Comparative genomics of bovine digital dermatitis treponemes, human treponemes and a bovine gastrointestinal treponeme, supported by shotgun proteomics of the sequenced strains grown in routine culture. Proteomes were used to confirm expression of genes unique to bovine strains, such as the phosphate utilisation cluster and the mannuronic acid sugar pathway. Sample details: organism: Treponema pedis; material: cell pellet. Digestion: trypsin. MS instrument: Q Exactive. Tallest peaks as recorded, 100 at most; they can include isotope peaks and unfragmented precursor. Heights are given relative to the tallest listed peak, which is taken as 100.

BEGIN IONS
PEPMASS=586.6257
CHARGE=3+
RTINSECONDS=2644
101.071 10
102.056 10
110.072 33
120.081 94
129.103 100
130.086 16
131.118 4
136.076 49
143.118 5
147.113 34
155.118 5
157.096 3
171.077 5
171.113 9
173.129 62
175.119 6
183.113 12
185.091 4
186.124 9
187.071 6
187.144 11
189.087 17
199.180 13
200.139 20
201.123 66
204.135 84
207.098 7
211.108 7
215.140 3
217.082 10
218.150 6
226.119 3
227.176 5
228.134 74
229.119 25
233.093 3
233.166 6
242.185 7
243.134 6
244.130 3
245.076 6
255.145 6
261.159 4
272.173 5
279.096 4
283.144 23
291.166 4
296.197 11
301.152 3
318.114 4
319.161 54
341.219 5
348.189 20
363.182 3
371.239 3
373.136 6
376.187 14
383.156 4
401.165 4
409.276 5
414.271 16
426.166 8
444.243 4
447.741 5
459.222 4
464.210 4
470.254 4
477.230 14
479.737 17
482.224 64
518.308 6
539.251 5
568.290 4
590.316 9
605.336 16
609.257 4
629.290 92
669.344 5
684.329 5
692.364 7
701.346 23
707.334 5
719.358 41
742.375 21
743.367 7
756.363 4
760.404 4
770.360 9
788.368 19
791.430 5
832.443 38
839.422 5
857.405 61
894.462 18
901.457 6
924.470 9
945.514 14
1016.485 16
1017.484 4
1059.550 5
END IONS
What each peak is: 147.113 (y1), 204.135 (y2), 319.161 (y3), 482.224 (y4), 629.290 (y5), 742.375 (y6), 857.405 (y7), 242.185 (b2), 701.346 (b6), 788.368 (b7), 901.457 (b8), 1016.485 (b9), 129.103 (y1-H2O), 130.086 (y1-NH3), 186.124 (y2-H2O), 301.152 (y3-H2O), 464.210 (y4-H2O), 363.182 (y6-NH3 2+), 477.230 (y8-NH3 2+), 684.329 (b6-NH3), 770.360 (b7-H2O), 173.129 (SI-CO internal), 183.113 (SI-H2O internal), 201.123 (SI internal), 217.082 (DE-CO internal), 229.119 (ID internal), 233.166 (IF-CO internal), 244.130 (KD internal), 245.076 (DE internal), 261.159 (IF internal), 279.096 (YD internal), 373.136 (DEQ internal), 376.187 (DIF internal), 426.166 (FYD internal), 539.251 (DIFY internal), 101.071 (immonium Q), 102.056 (immonium E), 120.081 (immonium F), 136.076 (immonium Y), 1017.484 (b9 isotope)
Likeliest peptide: LKDEQSSIDIFYDGK
Posterior probability: 0.99
Other candidates: none close
Modified residues: none | Formula: C78H120N18O28 | Theoretical neutral mass: 1756.8519 Da | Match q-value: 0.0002 | Source protein: pyridoxal kinase (thiD, S6A379) | Position in protein: 181-195 | Measured neutral mass: 1756.855 Da